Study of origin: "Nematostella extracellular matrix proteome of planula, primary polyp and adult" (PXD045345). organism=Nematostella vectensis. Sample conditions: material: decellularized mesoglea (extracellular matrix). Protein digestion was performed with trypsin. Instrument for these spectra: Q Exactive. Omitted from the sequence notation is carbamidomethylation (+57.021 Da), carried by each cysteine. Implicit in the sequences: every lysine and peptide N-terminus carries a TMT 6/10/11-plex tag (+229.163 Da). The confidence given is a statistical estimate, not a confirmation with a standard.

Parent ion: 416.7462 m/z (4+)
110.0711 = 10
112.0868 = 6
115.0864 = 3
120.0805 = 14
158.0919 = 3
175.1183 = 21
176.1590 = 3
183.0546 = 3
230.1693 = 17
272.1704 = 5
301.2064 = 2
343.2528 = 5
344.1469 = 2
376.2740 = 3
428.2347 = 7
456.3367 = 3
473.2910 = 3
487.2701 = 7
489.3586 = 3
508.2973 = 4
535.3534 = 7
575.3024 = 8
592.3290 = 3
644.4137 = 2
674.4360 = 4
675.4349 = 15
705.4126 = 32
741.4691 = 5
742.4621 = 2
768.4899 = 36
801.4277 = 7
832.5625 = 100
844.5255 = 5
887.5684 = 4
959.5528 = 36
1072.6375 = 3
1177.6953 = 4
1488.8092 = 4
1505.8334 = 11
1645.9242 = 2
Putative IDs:
1) AADKDLFNRR | 99%
Modified residues: only the fixed ones | Theoretical neutral mass: 1662.9571 Da | Cleavages seen: 6 of 9 | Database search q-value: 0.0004 | Protein match: Uncharacterized protein (NEMVEDRAFT_v1g215413, A7SPH4) | Precursor neutral mass: 1662.956 Da | Residues whose order the peaks leave open: A2-D3, F7-R9
Ions assigned:
* 112.0868 = Imm-R-NH3
* 120.0805 = Imm-F
* 158.0919 = y1-NH3
* 175.1183 = y1
* 230.1693 = intact tag
* 301.2064 = b1
* 428.2347 = y3-NH3
* 487.2701 = b3
* 575.3024 = y4-NH3
* 592.3290 = y4
* 705.4126 = y5
* 844.5255 = b4
* 959.5528 = b5
* 1072.6375 = b6
* 1177.6953 = y7